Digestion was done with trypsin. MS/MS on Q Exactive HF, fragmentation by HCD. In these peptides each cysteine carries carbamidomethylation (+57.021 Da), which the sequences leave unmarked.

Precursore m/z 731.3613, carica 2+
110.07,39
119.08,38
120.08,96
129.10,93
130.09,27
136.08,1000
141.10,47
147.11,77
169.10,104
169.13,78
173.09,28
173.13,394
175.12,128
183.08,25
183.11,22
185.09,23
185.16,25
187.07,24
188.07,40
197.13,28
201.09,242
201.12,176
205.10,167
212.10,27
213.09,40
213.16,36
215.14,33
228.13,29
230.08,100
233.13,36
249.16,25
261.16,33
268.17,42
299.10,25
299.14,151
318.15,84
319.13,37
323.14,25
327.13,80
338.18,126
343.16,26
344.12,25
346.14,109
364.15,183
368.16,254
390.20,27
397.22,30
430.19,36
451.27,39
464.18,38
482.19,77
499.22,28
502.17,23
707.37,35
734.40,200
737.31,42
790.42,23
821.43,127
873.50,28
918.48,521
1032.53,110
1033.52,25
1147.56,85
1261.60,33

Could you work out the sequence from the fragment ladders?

A neutral mass of 1460.708 Da follows from the precursor at m/z 731.3613 with charge 2+.

y series read C-terminus first; origin at water plus a proton (19.018):
y1 175.12: +156.10 = R
y2 338.18: +163.06 = Y
y3 451.27: +113.09 = L/I
y5 734.40: +283.13 = a gap, perhaps P + W
y6 821.43: +87.03 = S
y7 918.48: +97.05 = P
y8 1032.53: +114.05 = N
y9 1147.56: +115.03 = D
y10 1261.60: +114.04 = N
Delta mass, final y ion to intact peptide (MH+): 200.12 = a gap, perhaps L/I + S, or T + V

Here is the b series, read from the N-terminus and starting from a proton (1.007):
b2 201.12: +200.11 = a gap, perhaps L/I + S, or T + V
b4 430.19: +229.07 = a gap, perhaps D + N

Partial sequence: <gap 200.11>NDNPS<gap 283.13>LYR. I and L are not distinguished.

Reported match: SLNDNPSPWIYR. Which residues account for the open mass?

The gap of 200.11 is SL, calculated 200.116.
The gap of 283.13 is PW, calculated 283.132.
Calculated mass 1460.705 Da; observed 1460.708 Da.

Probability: 99%
Peak identities: 136.08 (imm Y); 918.48 (y7); 173.13 (a2); 734.40 (y5); 201.12 (b2); 175.12 (y1); 821.43 (y6); 338.18 (y2); 1032.53 (y8); 230.08 (int ND); 1147.56 (y9); 327.13 (int DNP); 451.27 (y3); 430.19 (b4); 1261.60 (y10); 397.22 (int PWI); 228.13 (int LN); 212.10 (int NP); 343.16 (int LND); 344.12 (int NDN); 185.09 (int PS); 183.11 (b2-H2O)